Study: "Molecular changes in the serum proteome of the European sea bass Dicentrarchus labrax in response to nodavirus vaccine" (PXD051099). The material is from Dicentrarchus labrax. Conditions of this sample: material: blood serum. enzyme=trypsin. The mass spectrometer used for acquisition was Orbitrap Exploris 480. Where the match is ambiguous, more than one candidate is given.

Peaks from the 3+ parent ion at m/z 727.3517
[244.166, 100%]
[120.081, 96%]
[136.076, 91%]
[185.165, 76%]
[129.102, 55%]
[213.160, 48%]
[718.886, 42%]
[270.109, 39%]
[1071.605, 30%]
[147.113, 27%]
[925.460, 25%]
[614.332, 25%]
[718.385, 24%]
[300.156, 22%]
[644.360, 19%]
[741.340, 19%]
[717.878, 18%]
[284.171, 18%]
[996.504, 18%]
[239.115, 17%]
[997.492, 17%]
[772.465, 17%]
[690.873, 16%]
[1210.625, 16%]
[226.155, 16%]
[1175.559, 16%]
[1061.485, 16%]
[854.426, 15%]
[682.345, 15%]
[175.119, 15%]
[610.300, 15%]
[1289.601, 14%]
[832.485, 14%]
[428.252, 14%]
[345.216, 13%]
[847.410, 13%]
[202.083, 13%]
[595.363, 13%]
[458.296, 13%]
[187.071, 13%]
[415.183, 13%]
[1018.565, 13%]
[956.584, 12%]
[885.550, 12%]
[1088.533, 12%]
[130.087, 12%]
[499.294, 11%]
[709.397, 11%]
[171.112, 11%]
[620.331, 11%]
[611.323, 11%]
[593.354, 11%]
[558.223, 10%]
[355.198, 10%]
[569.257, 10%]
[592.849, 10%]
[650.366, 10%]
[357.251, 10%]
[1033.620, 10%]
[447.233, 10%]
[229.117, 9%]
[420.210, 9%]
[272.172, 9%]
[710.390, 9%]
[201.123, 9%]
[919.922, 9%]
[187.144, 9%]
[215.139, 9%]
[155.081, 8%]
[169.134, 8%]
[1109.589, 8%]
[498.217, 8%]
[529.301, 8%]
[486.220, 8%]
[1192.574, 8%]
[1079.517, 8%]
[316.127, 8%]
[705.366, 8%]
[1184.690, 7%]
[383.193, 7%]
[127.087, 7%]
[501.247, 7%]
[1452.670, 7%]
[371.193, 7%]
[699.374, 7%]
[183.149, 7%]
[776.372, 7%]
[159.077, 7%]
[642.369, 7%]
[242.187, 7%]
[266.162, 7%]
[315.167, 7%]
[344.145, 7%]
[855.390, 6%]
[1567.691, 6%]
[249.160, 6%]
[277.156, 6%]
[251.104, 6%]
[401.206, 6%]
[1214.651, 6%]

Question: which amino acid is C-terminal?
K, that is, lysine.

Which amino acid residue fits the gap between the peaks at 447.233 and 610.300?
The peaks are 163.067 apart, matching tyrosine (Y) with residue mass 163.063.

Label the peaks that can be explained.
147.113 y1 +K, 284.171 y2 +H, 447.233 y3 +Y, 610.300 y4 +Y, 741.340 y5 +M, 854.426 y6 +I, 925.460 y7 +A, 1088.533 y8 +Y, 1175.559 y9 +S, 1289.601 y10 +N, 1452.670 y11 +Y, 1567.691 y12 +D, 213.160 b2 +IV, 129.102 y1-H2O, 130.087 y1-NH3, 266.162 y2-H2O, 185.165 a2, 300.156 int. IGE, 401.206 int. IGET, 136.076 Imm-Y

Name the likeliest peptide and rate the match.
{"IVIGETDYNSYAIMYYHK": "99%"}